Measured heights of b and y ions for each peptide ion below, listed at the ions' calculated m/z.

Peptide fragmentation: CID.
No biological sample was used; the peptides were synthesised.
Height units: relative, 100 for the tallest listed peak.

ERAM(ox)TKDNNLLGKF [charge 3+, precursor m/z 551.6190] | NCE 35
166.0863:7 "y1"
286.1510:4 "b2"
294.1812:7 "y2"
351.2027:11 "y3"
357.1881:3 "b3"
367.1867:1 "b6²⁺"
403.2320:3 "y7²⁺"
424.7002:13 "b7²⁺"
460.7455:3 "y8²⁺"
464.2867:24 "y4"
481.7216:21 "b8²⁺"
504.2235:14 "b4"
524.7929:45 "y9²⁺"
538.7431:7 "b9²⁺"
575.3168:5 "y10²⁺"
577.3708:16 "y5"
595.2852:9 "b10²⁺"
605.2712:11 "b5"
648.8345:13 "y11²⁺"
651.8271:21 "b11²⁺"
680.3379:20 "b12²⁺"
684.3530:4 "y12²⁺"
691.4138:5 "y6"
733.3661:8 "b6"
744.3854:100 "b13²⁺"
762.4036:3 "y13²⁺"
805.4567:8 "y7"
848.3931:4 "b7"
920.4836:8 "y8"

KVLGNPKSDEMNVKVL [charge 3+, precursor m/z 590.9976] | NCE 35
199.6417:1 "b4²⁺"
228.1707:6 "b2"
231.1703:10 "y2"
341.2547:4 "b3"
352.2122:3 "y6²⁺"
359.2653:8 "y3"
398.2762:3 "b4"
412.7531:3 "b8²⁺"
458.3337:4 "y4"
470.2665:14 "b9²⁺"
474.2469:3 "y8²⁺"
512.3191:8 "b5"
517.7630:4 "y9²⁺"
534.7878:15 "b10²⁺"
572.3766:15 "y5"
581.8105:24 "y10²⁺"
600.3081:3 "b11²⁺"
609.3719:13 "b6"
630.3369:8 "y11²⁺"
657.3295:13 "b12²⁺"
687.3583:4 "y12²⁺"
703.4171:7 "y6"
706.8638:93 "b13²⁺"
715.8690:24 "y13²⁺"
737.4669:8 "b7"
770.9113:100 "b14²⁺"
772.4111:99 "y14²⁺"
820.4454:14 "b15²⁺"
821.9453:92 "y15²⁺"
824.4988:4 "b8"
832.4597:6 "y7"
939.5258:3 "b9"
947.4866:3 "y8"
1034.5187:7 "y9"

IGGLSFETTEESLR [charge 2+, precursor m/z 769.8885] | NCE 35
228.1343:7 "b3"
288.2030:5 "y2"
341.2183:9 "b4"
375.2350:17 "y3"
418.2114:1 "y7²⁺"
428.2504:11 "b5"
482.7327:2 "y8²⁺"
504.2776:24 "y4"
556.2669:4 "y9²⁺"
575.3188:12 "b6"
633.3203:26 "y5"
656.3250:9 "y11²⁺"
684.8357:18 "y12²⁺"
704.3614:27 "b7"
713.3464:18 "y13²⁺"
734.3679:54 "y6"
805.4091:6 "b8"
835.4156:79 "y7"
906.4567:4 "b9"
964.4582:88 "y8"
1035.4993:8 "b10"
1111.5266:75 "y9"
1164.5419:11 "b11"
1198.5586:100 "y10"
1251.5740:3 "b12"
1311.6427:6 "y11"
1364.6580:6 "b13"
1368.6642:2 "y12"
1425.6857:2 "y13"

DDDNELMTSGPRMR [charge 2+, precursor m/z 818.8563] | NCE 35
306.1594:2 "y2"
460.1310:1 "b4"
468.2311:2 "y8²⁺"
524.7731:17 "y9²⁺"
559.3133:2 "y4"
589.1736:8 "b5"
616.3348:3 "y5"
646.3159:100 "y11²⁺"
702.2577:2 "b6"
703.8294:88 "y12²⁺"
761.3428:82 "y13²⁺"
804.4145:4 "y7"
935.4550:3 "y8"
1048.5391:1 "y9"
1331.5532:1 "b12"
1462.5938:3 "b13"

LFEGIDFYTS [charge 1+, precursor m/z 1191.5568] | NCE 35
447.2238:6 "b4"
517.2293:5 "y4"
560.3079:10 "b5"
632.2562:3 "y5"
675.3348:23 "b6"
802.3618:8 "y7"
822.4033:48 "b7"
931.4044:21 "y8"
985.4666:100 "b8"
1078.4728:4 "y9"
1086.5143:60 "b9"

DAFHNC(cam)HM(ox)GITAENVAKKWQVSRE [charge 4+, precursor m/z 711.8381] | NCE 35
391.1936:5 "y3"
402.7036:3 "y6²⁺"
441.6692:13 "b7²⁺"
448.9176:2 "y11³⁺"
457.8571:2 "b12³⁺"
466.7511:10 "y7²⁺"
471.1987:8 "b4"
490.2620:8 "y4"
515.1869:15 "b8²⁺"
515.6108:11 "y13³⁺"
530.7985:7 "y8²⁺"
543.6976:21 "b9²⁺"
549.2934:3 "y14³⁺"
566.3171:10 "y9²⁺"
571.9084:5 "b15³⁺"
585.2416:5 "b5"
586.9881:11 "y15³⁺"
595.5875:3 "b16³⁺"
600.2397:23 "b10²⁺"
605.9952:5 "y16³⁺"
618.3206:21 "y5"
638.2858:30 "b17³⁺"
650.7635:8 "b11²⁺"
655.0070:16 "y17³⁺"
672.8727:30 "y11²⁺"
680.9841:21 "b18³⁺"
686.2820:7 "b12²⁺"
700.6934:16 "y18³⁺"
737.3940:18 "y12²⁺"
743.0106:7 "b19³⁺"
745.2722:7 "b6"
750.8033:10 "b13²⁺"
754.0369:8 "y19³⁺"
772.9126:30 "y13²⁺"
785.6968:5 "b20³⁺"
792.0512:25 "y20³⁺"
804.3999:46 "y6"
807.8248:11 "b14²⁺"
818.7195:3 "b21³⁺"
823.4365:100 "y14²⁺"
837.7375:30 "y21³⁺"
847.7302:5 "b22³⁺"
857.3590:13 "b15²⁺"
879.9785:13 "y15²⁺"
882.3312:11 "b7"
886.7603:18 "y22³⁺"
892.8776:8 "b16²⁺"
899.7639:5 "b23³⁺"
908.4892:49 "y16²⁺"
910.4393:7 "y23³⁺"
932.4948:18 "y7"
956.9250:5 "b17²⁺"
982.0069:13 "y17²⁺"
1020.9725:2 "b18²⁺"
1050.5364:2 "y18²⁺"
1060.5898:5 "y8"
1130.5518:2 "y19²⁺"
1131.6270:5 "y9"

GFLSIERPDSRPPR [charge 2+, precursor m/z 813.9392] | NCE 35
272.1717:6 "y2"
369.2245:14 "y3"
405.2133:2 "b4"
412.7223:6 "y7²⁺"
490.7729:22 "y8²⁺"
508.2640:2 "b9²⁺"
518.2973:18 "b5"
525.3256:4 "y4"
611.8362:4 "y10²⁺"
612.3576:43 "y5"
629.8306:10 "b11²⁺"
647.3399:4 "b6"
655.3522:4 "y11²⁺"
678.3569:4 "b12²⁺"
711.8942:4 "y12²⁺"
726.8834:33 "b13²⁺"
727.3846:22 "y6"
785.4285:27 "y13²⁺"
803.4410:4 "b7"
824.4373:4 "y7"
900.4938:4 "b8"
1015.5208:100 "b9"
1102.5527:2 "b10"
1109.5811:10 "y9"
1222.6650:4 "y10"
1258.6538:10 "b11"
1355.7067:10 "b12"
1452.7594:10 "b13"

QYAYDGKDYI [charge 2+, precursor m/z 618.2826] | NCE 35
292.1292:18 "b2"
295.1652:18 "y2"
363.1663:18 "b3"
471.2036:9 "b8²⁺"
472.7216:18 "y8²⁺"
526.2296:18 "b4"
538.2871:45 "y4"
552.7353:91 "b9²⁺"
554.2533:27 "y9²⁺"
595.3086:91 "y5"
710.3356:100 "y6"
873.3989:55 "y7"
944.4360:55 "y8"

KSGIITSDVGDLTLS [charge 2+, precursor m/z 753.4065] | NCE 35
219.1339:4 "y2"
320.1816:6 "y3"
386.2398:11 "b4"
433.2657:4 "y4"
499.3239:31 "b5"
537.2773:2 "b11²⁺"
593.8193:13 "b12²⁺"
600.3715:20 "b6"
605.3141:11 "y6"
644.3432:72 "b13²⁺"
687.4036:44 "b7"
700.8852:100 "b14²⁺"
704.3825:9 "y7"
802.4305:13 "b8"
819.4094:6 "y8"
901.4989:35 "b9"
906.4415:9 "y9"
958.5204:7 "b10"
1007.4891:20 "y10"
1073.5474:19 "b11"
1120.5732:11 "y11"
1186.6313:50 "b12"
1287.6791:48 "b13"

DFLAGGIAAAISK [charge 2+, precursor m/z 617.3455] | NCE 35
234.1448:12 "y2"
263.1026:16 "b2"
347.2289:8 "y3"
376.1867:19 "b3"
418.2660:16 "y4"
429.7558:2 "y10²⁺"
447.2238:28 "b4"
486.2979:12 "y11²⁺"
489.3031:19 "y5"
504.2453:13 "b5"
560.3402:35 "y6"
561.2667:8 "b6"
673.4243:9 "y7"
674.3508:20 "b7"
730.4457:24 "y8"
745.3879:12 "b8"
787.4672:100 "y9"
816.4250:12 "b9"
858.5043:53 "y10"
887.4622:11 "b10"
971.5884:14 "y11"
1000.5462:23 "b11"
1087.5782:4 "b12"

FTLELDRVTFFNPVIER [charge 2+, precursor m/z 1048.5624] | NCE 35
491.2500:1 "b4"
516.3140:1 "y4"
604.3341:2 "b5"
613.3668:12 "y5"
689.3855:100 "y11²⁺"
727.4097:7 "y6"
746.8990:2 "y12²⁺"
790.9090:2 "b13²⁺"
803.4410:24 "y13²⁺"
840.4432:2 "b14²⁺"
867.9623:1 "y14²⁺"
874.4781:12 "y7"
875.4622:13 "b7"
896.9852:5 "b15²⁺"
924.5043:5 "y15²⁺"
961.5065:2 "b16²⁺"
974.5306:6 "b8"
1021.5466:27 "y8"
1075.5782:3 "b9"
1122.5942:30 "y9"
1221.6626:19 "y10"
1222.6466:17 "b10"
1369.7151:6 "b11"
1377.7638:3 "y11"
1483.7579:15 "b12"
1679.8792:5 "b14"
1792.9633:2 "b15"
1922.0059:9 "b16"